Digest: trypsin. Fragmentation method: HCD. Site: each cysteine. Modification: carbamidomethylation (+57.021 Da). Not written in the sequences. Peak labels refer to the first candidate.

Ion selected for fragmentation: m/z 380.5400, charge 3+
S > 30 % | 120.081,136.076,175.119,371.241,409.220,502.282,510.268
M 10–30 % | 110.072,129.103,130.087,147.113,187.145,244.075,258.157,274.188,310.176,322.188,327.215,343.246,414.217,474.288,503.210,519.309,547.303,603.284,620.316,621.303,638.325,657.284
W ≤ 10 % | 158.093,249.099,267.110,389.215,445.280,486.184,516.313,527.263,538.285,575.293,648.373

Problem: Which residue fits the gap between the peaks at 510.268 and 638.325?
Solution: The interval measures 128.057 and matches glutamine (Q), residue mass 128.059.

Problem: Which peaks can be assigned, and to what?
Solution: y1 = 175.119, y2 = 322.188, y3 = 409.220, y4 = 510.268, y5 = 638.325, b2 = 258.157, b3 = 371.241, b4 = 502.282, y1-NH3 = 158.093, y5-H2O = 620.316, y5-NH3 = 621.303, a3 = 343.246, a4 = 474.288, imm F = 120.081

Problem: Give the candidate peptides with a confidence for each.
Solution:
1. RTLMQTSFR 0.99

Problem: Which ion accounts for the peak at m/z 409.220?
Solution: The ion at m/z 409.220 is y3, corresponding to the last 3 residues (SFR), charge 1+.